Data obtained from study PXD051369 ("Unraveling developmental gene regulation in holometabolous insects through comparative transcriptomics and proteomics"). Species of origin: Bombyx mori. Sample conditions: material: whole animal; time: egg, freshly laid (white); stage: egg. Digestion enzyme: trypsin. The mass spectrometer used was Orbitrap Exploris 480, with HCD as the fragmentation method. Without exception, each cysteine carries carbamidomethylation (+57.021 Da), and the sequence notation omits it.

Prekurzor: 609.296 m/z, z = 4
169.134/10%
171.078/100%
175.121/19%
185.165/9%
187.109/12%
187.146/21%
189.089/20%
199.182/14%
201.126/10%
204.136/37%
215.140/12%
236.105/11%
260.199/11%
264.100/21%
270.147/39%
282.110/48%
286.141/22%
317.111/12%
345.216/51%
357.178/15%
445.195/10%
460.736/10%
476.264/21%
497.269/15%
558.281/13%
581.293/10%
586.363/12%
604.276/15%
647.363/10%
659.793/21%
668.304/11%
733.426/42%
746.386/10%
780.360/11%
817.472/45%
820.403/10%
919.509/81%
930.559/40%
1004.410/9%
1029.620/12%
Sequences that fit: {"DGLALTLSNDVQGDDGRPAYGDGK": "good"}
Modifications: none
Theoretical neutral mass: 2433.1408 Da
Share of listed intensity explained: 16%
Bond coverage: 6 of 23
Precursor neutral mass: 2433.155 Da
Residues the ladder does not order: D1-L3, L5-V11, G13-D15, G16-D22, G23-K24
Annotation: 204.136 (y2), 286.141 (b3), 659.793 (y13-NH3²⁺), 357.178 (b4), 604.276 (y12²⁺), 187.109 (y2-NH3), 668.304 (y13²⁺), 460.736 (y9²⁺)